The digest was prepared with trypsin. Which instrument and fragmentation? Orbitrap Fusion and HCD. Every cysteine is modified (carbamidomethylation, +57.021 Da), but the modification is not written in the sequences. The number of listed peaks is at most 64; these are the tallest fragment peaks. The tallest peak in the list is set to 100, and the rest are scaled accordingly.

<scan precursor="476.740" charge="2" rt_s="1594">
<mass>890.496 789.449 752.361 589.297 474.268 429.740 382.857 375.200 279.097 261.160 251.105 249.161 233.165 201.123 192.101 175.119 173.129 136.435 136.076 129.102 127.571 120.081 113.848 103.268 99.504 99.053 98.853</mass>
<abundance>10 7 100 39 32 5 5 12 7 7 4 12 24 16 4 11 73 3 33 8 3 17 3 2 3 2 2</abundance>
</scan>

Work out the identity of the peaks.
175.12 -> y(1) +R | 375.20 -> y(3) +AE | 474.27 -> y(4) +V | 589.30 -> y(5) +D | 752.36 -> y(6) +Y | 201.12 -> b(2) +SL | 173.13 -> a(2) | 251.11 -> int(YD-CO) | 279.10 -> int(YD) | 136.08 -> imm. Y

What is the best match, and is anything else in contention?
SLYDVAER
Confidence: 0.99

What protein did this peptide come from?
Uncharacterized protein (FEAC_02160, A0A0D8FY12), residues 328 to 335.